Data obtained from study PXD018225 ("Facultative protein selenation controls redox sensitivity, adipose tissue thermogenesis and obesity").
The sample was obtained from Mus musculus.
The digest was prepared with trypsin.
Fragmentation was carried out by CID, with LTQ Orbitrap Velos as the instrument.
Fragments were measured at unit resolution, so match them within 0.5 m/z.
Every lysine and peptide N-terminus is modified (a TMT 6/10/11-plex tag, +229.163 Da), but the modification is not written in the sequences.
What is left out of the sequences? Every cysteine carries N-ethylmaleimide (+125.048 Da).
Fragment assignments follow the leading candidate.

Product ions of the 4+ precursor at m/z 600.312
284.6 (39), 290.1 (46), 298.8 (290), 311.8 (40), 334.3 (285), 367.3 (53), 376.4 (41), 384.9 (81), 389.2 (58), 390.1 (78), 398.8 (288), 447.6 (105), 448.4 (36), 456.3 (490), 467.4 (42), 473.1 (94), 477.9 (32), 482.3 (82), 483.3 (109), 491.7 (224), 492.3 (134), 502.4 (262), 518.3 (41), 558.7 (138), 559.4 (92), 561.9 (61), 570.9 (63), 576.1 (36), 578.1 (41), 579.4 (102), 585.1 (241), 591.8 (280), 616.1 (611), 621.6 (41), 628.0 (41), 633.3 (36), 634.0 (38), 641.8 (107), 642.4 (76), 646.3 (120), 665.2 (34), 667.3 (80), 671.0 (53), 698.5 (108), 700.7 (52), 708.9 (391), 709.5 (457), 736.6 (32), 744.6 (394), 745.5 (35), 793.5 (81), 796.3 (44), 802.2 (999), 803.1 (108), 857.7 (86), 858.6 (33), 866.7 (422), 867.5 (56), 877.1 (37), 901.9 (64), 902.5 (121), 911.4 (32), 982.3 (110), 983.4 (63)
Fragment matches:
  290.1 y2 +DR
  389.2 y3 +V
  518.3 y4 +E
  646.3 y5 +Q
  502.4 y6++ +K
  558.7 y7++ +L
  616.1 y8++ +N
  708.9 y9++ +W
  473.1 y9+++
  744.6 y10++ +A
  802.2 y11++ +D
  866.7 y12++ +E
  901.9 y13++ +A
  367.3 b1 +H
  482.3 b2 +D
  298.8 b3++ +N
  667.3 b4 +A
  334.3 b4++
  796.3 b5 +E
  398.8 b5++
  911.4 b6 +D
  456.3 b6++
  982.3 b7 +A
  491.7 b7++
  641.8 b9++ +WN
  698.5 b10++ +L
  877.1 b11++ +K
  585.1 b8++ or b11+++
  983.4 b7 isotope
Candidate: HDNAEDAWNLKQEVDR
Assignment confidence: 0.99
PTMs: only the fixed ones
Molecular formula: C97[13C]8H162N28[15N]2O34
Share of listed intensity explained: 69%
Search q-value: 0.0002
Protein: Leucine-rich PPR motif-containing protein, mitochondrial (Lrpprc, Q6PB66)
Position in protein: 723-738
Protein's organism: Mus musculus
Order taken from the database: D15-R16